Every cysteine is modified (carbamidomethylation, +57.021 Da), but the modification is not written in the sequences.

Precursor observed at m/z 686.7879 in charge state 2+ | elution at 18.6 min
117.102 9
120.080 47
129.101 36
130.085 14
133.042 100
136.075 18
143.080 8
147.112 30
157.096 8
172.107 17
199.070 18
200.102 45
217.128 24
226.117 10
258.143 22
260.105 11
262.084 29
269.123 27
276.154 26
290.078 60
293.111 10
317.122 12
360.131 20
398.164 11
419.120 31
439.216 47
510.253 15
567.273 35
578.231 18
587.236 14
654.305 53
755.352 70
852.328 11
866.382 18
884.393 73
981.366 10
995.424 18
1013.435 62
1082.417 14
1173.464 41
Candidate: [+43.0058]-GVCEETSGAYEK, fairly confident, 85%
Modified residues: carbamylation on the N-terminus
Calculated monoisotopic mass: 1371.5613 Da
Mass error: -0.0 ppm
Intensity explained: 82%
Protein match: Protein AMBP (AMBP, P02760)
Protein positions: 89-100
Order not shown by the fragments: G1-V2
Explained peaks:
129.101,y1-H2O
130.085,y1-NH3
133.042,imm(C(cam))
136.075,imm(Y)
147.112,y1
172.107,a2
200.102,b2
258.143,y2-H2O
260.105,internal-VC
262.084,internal-CE-CO
276.154,y2
290.078,internal-CE
293.111,internal-YE
360.131,b3
419.120,internal-CEE
439.216,y3
510.253,y4
567.273,y5
578.231,y10-H2O++
587.236,y10++
654.305,y6
755.352,y7
866.382,y8-H2O
884.393,y8
995.424,y9-H2O
1013.435,y9
1173.464,y10

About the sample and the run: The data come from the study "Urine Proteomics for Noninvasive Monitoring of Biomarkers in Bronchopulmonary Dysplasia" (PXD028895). Organism of origin: Homo sapiens. Conditions of this sample: material: urine; time: within 72 hours of birth; extract: MStern Blotting tryptic digest. Peptides were generated by digestion with trypsin. Fragmentation by HCD; spectra measured on Q Exactive.